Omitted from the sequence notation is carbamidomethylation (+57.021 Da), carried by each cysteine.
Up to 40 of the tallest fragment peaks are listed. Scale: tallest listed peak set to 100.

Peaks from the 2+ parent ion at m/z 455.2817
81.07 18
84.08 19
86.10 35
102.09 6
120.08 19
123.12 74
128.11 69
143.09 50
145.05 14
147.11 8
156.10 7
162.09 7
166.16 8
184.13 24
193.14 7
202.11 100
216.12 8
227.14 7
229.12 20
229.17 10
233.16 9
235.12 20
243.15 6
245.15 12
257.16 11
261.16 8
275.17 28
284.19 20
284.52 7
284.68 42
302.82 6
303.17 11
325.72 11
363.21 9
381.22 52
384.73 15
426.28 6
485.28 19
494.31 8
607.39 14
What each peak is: 147.11 (y1 +K); 381.22 (y3 +PH); 494.31 (y4 +L); 607.39 (y5 +L); 156.10 (b1 +(ac)-L); 303.17 (b2 +F); 363.21 (y3-H2O); 128.11 (a1); 275.17 (a2); 84.08 (imm K-NH3); 86.10 (imm L/I); 120.08 (imm F)
Ranked matches:
- (ac)-LFLLPHK, probability 85%
Molecular formula: C46H72N10O9 | Monoisotopic mass: 908.5484 Da | Matched intensity: 34% | Cleavages seen: 5 of 6 | Protein match: FACT complex subunit SSRP1 (Ssrp1, Q08943) | Precursor neutral mass: 908.549 Da | Residues whose order the peaks leave open: P5-H6

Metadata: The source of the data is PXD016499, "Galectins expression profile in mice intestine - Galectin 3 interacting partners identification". Material from Mus musculus was analysed. Sample conditions: strain: C57BL/6; material: jejunum enterocytes. Digestion was done with trypsin. Spectra were acquired by HCD fragmentation.